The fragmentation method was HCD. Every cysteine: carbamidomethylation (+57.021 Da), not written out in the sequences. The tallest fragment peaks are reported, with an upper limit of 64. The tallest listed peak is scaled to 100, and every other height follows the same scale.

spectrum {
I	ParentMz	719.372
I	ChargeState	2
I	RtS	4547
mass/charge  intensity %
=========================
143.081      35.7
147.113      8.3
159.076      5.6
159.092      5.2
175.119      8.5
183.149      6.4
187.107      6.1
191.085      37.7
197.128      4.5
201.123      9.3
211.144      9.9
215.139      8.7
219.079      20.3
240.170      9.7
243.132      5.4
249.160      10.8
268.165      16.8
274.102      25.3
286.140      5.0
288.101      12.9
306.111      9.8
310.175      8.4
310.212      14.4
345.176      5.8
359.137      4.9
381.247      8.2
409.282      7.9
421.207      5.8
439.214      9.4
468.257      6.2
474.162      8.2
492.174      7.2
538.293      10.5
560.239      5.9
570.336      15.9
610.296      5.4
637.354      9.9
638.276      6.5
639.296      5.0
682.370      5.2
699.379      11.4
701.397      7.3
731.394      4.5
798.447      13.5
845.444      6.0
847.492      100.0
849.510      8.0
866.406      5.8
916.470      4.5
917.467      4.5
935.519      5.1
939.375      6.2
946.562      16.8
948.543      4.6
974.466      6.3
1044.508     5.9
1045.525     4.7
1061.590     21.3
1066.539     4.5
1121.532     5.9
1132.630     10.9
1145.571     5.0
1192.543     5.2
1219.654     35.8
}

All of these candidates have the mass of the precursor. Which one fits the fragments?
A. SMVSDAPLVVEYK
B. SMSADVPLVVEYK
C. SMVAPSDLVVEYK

Option B.

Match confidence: 99%
Annotation:
147.113 → y1
159.076 → internal SA
183.149 → internal PL-CO
191.085 → a2
197.128 → internal VP
211.144 → internal PL
219.079 → b2
274.102 → internal SAD
286.140 → internal ADV
288.101 → b3-H2O
306.111 → b3
310.175 → y2
310.212 → internal VPL
359.137 → b4-H2O
409.282 → internal VPLV
421.207 → y3-H2O
439.214 → y3
474.162 → b5-H2O
492.174 → b5
538.293 → y4
637.354 → y5
847.492 → y7
946.562 → y8
1061.590 → y9
1132.630 → y10
1219.654 → y11